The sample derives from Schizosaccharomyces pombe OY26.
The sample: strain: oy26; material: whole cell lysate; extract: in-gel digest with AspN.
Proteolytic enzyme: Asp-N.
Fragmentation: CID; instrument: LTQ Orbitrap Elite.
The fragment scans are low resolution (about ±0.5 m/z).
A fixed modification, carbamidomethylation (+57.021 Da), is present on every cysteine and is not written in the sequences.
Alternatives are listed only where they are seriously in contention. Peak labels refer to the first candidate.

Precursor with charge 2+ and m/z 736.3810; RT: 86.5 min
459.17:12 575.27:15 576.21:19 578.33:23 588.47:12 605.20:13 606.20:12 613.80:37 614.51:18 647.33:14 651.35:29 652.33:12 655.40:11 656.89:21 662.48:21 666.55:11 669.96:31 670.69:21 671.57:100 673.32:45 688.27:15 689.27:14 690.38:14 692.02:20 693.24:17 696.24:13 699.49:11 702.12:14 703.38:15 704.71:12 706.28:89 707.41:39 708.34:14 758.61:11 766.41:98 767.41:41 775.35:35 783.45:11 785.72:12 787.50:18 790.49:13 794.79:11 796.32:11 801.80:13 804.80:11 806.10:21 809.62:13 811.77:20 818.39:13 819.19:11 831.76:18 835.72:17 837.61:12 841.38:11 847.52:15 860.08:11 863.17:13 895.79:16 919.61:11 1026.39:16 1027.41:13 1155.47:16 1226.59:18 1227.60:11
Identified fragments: 706.28 [y6]; 766.41 [b7]; 1026.39 [b9]; 1155.47 [b10]; 1226.59 [b11]; 613.80 [b11²⁺]; 707.41 [y6+i]; 767.41 [b7+i]; 1027.41 [b9+i]; 1227.60 [b11+i]
Likeliest peptide: DPAVRNLPYEANI 0.99
PTMs: none | Elemental formula: C65H102N18O21 | Monoisotopic mass: 1470.7467 Da | Explained intensity: 28% | Backbone bonds with an ion: 4 of 12 | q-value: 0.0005 | Protein match: GPN-loop GTPase 1 (SPBC119.15, O42906) | Taxon: Schizosaccharomyces pombe